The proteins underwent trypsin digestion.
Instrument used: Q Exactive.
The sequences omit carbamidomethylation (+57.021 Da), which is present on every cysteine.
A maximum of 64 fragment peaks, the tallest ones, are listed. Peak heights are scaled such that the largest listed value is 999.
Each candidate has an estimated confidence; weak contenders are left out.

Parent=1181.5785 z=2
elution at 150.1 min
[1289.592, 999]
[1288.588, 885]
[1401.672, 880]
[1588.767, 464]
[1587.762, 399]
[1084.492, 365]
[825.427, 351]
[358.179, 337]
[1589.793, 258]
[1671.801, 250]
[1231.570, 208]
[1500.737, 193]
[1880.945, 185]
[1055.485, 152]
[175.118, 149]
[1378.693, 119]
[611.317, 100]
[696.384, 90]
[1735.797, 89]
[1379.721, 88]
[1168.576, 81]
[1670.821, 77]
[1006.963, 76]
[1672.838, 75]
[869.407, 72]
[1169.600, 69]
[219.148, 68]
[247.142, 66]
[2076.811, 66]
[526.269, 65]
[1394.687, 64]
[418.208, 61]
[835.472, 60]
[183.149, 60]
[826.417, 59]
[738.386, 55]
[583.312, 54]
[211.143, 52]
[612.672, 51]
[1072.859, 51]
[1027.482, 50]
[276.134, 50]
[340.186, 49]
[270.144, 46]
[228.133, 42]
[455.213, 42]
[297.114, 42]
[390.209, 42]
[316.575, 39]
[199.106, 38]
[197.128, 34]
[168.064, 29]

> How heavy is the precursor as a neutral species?
In daltons, 2361.142, from (m/z − 1.00728) × 2.

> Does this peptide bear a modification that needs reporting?
Yes. Mods: oxidation on M7.

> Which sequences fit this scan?
VFGNPLM(+15.99)SVIGFGSDEFNIFR (confident, 99%)

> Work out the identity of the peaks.
y1 (175.12) | y5 (696.38) | y6 (825.43) | y8 (1027.48) | y9 (1084.49) | y10 (1231.57) | y11 (1288.59) | y12 (1401.67) | y13 (1500.74) | y14 (1587.76) | b2 (247.14) | b4 (418.21) | y17-CH4SO (1880.95) | b6-NH3 (611.32) | a2 (219.15) | a4 (390.21) | internal PL-CO (183.15) | internal PL (211.14) | internal NI (228.13) | internal PLM(+15.99) (358.18) | y11 iso1 (1289.59) | y14 iso1 (1588.77)